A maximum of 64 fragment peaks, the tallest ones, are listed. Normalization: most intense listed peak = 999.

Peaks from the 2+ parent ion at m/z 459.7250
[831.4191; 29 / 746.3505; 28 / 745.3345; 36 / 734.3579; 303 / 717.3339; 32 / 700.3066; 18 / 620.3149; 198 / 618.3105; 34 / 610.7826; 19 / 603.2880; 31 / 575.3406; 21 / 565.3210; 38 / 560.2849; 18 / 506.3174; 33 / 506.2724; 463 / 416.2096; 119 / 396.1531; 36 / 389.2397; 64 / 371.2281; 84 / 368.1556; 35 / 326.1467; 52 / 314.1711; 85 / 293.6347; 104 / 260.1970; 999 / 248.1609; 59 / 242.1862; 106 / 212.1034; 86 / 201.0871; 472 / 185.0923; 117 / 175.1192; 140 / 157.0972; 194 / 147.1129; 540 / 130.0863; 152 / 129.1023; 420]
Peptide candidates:
1) SPNNPFSR	99%
Modified residues: none
Monoisotopic mass: 917.4355 Da
Precursor error: -0.1 ppm
Explained intensity: 33%
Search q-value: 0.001
From protein: Transcription termination factor 2 (TTF2, Q9UNY4)
Position in protein: 883-890
Species: Homo sapiens
Stretches of unproven order: P5-S7
Fragment annotation: 175.1192 [y1], 506.2724 [y4], 620.3149 [y5], 734.3579 [y6], 831.4191 [y7], 416.2096 [y7++], 185.0923 [b2], 603.2880 [y5-NH3], 717.3339 [y6-NH3], 396.1531 [b4-NH3], 157.0972 [a2], 326.1467 [internal PNN]

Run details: Taxon: Homo sapiens. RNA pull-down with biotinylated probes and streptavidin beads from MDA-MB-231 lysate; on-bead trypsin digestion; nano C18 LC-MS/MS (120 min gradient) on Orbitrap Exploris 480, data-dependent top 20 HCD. Recorded for this sample: strain: MDA-MB-231; material: cell lysate; extract: RNA pull-down with biotinylated antisense probe, on-bead tryptic digest. Proteolysis: trypsin. Note that the data were acquired on Orbitrap Exploris 480 with HCD fragmentation.